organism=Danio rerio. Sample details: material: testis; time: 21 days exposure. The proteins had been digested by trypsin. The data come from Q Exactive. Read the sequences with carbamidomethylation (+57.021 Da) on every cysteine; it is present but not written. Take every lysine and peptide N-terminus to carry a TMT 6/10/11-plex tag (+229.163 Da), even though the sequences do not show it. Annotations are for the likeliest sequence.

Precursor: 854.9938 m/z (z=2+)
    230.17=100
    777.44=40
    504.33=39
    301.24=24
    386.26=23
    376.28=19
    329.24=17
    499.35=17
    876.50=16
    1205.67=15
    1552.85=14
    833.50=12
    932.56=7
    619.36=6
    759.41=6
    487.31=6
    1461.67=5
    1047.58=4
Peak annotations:
mz,ion
230.17,intact tag
777.44,b5
504.33,y2
301.24,a1
386.26,b2
376.28,y1
329.24,b1
499.35,b3
876.50,b6
1205.67,b9
833.50,y5
932.56,y6
619.36,y3
487.31,y2-NH3
1047.58,y7
Shortlist: {"VGLYDVTLDQK": 0.99}
Mods: only the fixed ones; Chemical formula: C72[13C]8H131N15[15N]2O23; Bonds covered: 9 of 10; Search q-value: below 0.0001; From protein: Endoplasmic reticulum resident protein 27 isoform X1 (erp27, A0AC58JSX4); Organism: Danio rerio; Precursor neutral mass: 1707.973 Da; Order not fixed by the main ion series: T7-L8